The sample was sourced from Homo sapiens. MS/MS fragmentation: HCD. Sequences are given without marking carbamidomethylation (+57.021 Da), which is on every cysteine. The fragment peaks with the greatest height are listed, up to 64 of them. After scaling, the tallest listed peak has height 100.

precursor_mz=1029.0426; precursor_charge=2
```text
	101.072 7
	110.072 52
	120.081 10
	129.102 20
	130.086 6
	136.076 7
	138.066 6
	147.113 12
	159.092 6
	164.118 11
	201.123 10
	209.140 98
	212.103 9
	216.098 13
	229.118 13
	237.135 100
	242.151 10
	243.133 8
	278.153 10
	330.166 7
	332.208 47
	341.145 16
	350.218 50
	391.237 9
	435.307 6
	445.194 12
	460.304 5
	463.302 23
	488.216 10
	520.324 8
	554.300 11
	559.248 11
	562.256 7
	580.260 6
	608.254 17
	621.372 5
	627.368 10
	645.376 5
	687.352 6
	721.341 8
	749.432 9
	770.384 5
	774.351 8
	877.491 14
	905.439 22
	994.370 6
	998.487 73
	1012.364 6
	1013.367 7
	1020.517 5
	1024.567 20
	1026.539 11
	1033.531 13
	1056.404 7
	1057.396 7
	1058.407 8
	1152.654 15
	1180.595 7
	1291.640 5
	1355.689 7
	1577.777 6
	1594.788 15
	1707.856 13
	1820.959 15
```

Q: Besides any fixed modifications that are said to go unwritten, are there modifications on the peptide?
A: Nope.

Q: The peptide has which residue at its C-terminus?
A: It is leucine or isoleucine (L/I).

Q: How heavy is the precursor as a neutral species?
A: 2056.071 Da, where the mass equals 2 times (m/z − 1.00728).

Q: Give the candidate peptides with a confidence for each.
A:
- HVILGTQQFKPNEFASQI (0.99)

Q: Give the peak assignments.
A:
237.135 b2
209.140 a2
110.072 immonium H
350.218 b3
332.208 b3-H2O
463.302 b4
905.439 y8
1024.567 b9
341.145 int PNE
1820.959 y16
1152.654 b10
1594.788 y14
877.491 b8
1033.531 y9
216.098 int SQ
1707.856 y15
559.248 int PNEFA
120.081 immonium F
488.216 int PNEF
242.151 y2-H2O
749.432 b7
212.103 int PN
243.133 y2-NH3
520.324 b5
101.072 immonium Q
330.166 y3-NH3
1180.595 y10
435.307 a4
621.372 b6
1291.640 y11-NH3

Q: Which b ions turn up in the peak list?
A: b2, b3, b4, b5, b6, b7, b8, b9 and b10.

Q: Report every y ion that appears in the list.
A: y8, y9, y10, y14, y15 and y16.

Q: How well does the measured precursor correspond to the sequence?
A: A theoretical m/z of 1029.0444 puts the error at -1.7 ppm.

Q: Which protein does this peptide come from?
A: Eukaryotic translation initiation factor 3 subunit D (EIF3D, O15371), residues 463 to 480.